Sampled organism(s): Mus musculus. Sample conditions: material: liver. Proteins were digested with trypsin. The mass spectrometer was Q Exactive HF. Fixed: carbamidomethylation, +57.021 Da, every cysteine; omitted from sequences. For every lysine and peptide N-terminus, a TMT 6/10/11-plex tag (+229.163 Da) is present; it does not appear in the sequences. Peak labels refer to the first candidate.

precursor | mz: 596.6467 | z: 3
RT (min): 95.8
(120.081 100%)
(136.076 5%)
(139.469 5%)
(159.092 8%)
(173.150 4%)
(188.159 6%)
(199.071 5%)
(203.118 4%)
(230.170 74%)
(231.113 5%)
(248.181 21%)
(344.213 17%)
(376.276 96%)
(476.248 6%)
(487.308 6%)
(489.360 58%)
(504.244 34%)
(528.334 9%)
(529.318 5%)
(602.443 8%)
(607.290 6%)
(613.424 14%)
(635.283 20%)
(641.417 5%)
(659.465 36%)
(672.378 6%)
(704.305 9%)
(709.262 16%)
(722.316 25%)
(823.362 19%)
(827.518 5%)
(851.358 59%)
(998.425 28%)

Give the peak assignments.
376.276,y1
489.360,y2
602.443,y3
659.465,y4
344.213,b1
504.244,b2
635.283,b3
722.316,b4
851.358,b5
998.425,b6
704.305,b4-H2O
476.248,a2
607.290,a3
823.362,a5
120.081,immonium F
230.170,whole tag

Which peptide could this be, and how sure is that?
{"NCMSEFMGLIK": "99%"}

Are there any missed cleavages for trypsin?
Count: 0.